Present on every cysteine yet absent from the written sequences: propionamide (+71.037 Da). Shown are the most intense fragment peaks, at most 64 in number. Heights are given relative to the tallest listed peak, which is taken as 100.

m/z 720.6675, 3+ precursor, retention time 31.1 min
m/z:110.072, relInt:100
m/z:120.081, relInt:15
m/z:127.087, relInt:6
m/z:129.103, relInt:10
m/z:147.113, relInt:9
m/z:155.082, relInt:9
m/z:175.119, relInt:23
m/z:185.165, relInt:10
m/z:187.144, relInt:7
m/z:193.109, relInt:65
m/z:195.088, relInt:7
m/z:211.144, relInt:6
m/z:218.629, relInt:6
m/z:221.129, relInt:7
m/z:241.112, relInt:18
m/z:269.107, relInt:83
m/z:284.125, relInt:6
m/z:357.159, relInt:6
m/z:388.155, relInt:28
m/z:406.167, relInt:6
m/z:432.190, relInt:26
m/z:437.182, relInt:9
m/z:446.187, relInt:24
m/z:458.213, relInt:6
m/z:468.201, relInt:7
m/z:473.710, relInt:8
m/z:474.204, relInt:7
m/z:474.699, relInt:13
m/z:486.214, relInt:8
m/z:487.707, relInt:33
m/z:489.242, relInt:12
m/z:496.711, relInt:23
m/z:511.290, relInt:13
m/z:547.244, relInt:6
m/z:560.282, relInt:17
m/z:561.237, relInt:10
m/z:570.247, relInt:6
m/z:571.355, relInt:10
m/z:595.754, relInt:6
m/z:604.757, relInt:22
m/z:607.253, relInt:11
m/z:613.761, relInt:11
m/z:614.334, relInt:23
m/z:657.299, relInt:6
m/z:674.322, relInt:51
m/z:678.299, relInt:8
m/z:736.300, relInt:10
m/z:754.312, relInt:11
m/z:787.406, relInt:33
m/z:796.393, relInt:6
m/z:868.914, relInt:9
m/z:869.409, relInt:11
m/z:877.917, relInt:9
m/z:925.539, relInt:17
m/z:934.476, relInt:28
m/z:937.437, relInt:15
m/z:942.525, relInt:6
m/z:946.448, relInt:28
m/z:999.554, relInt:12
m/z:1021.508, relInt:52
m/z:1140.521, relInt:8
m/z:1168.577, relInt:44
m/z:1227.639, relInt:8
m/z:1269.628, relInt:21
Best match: HMHGFGSHTFSFINAANER, near certain, 99%
PTMs: none
Chemical formula: C95H134N30O27S
Calculated mass: 2158.9755 Da
Precursor mass error: +2.4 ppm
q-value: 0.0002
Explained peaks:
H immonium: 110.072
F immonium: 120.081
y1: 175.119
int HG: 195.088
a2: 241.112
b2: 269.107
b3-18: 388.155
b3: 406.167
b8-18^2+: 437.182
b8^2+: 446.187
b9-18^2+: 487.707
y4: 489.242
b9^2+: 496.711
y5: 560.282
b10-18^2+: 561.237
b10^2+: 570.247
b11-18^2+: 604.757
b11^2+: 613.761
y6-17: 657.299
y6: 674.322
b7-18: 736.300
b7: 754.312
y7: 787.406
y16-18^2+: 868.914
y16-17^2+: 869.409
y16^2+: 877.917
y8: 934.476
y17-18^2+: 937.437
y17^2+: 946.448
y9: 1021.508
y10: 1168.577
y11: 1269.628

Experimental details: The proteins underwent trypsin digestion. Instrument used: Q Exactive.